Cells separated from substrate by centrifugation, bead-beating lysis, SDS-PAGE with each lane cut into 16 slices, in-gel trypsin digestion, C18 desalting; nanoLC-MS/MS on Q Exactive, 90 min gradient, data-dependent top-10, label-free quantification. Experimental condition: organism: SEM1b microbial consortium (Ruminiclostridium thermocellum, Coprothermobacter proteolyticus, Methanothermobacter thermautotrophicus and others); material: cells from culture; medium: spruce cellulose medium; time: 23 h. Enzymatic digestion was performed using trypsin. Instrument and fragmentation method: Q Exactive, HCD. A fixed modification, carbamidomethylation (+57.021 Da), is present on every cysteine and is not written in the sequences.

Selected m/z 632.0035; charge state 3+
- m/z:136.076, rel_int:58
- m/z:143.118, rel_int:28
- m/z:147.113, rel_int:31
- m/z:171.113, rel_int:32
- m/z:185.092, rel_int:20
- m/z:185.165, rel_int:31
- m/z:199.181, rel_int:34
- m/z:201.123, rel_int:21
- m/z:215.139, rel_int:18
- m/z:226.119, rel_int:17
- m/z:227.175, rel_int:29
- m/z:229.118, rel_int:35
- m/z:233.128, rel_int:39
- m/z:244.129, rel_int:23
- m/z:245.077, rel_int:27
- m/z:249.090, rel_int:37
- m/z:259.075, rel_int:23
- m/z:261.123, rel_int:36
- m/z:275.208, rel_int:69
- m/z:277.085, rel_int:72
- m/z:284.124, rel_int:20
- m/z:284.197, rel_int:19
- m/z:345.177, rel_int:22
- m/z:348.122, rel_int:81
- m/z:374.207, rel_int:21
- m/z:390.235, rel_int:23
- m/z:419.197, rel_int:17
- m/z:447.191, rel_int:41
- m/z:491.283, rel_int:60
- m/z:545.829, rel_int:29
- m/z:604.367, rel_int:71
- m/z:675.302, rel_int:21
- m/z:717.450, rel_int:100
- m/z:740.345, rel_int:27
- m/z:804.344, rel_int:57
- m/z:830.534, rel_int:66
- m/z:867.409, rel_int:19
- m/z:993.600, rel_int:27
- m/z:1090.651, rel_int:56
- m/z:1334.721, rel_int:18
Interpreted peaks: y1 +K (147.113), y2 +K (275.208), y3 +D (390.235), y4 +T (491.283), y5 +I (604.367), y6 +L (717.450), y7 +I (830.534), y8 +Y (993.600), y9 +P (1090.651), y9++ (545.829), y11 +DE (1334.721), b2 +M[Oxidation]E (277.085), b3 +A (348.122), b4 +V (447.191), b6 +LD (675.302), b7 +E (804.344), b2-H2O (259.075), b3-CH4SO (284.124), b7-CH4SO (740.345), a2 (249.090), a4 (419.197), internal AV-CO (143.118), internal AV (171.113), internal IL-CO (199.181), internal LD-CO (201.123), internal IT (215.139), internal IL (227.175), internal LD (229.118), internal PY-CO (233.128), internal DK (244.129), internal DE (245.077), internal PY (261.123), internal AVL (284.197), internal TDK (345.177), internal PYI (374.207), Y immonium (136.076)
First choice: M[Oxidation]EAVLDEPYILITDKK
Certainty: strong, 90%
Runners-up: M[Oxidation]EAVLEDPYILITDKK - very weak, 10%
Another sequence also explains some of the peaks.
Mods: oxidation on M1
Theoretical neutral mass: 1892.9805 Da
Precursor error: +4.3 ppm
Matched intensity: 94%
Bonds covered: 14 of 15
Protein: Chaperonin GroEL (groEL, P48212)
Organism: Acetivibrio thermocellus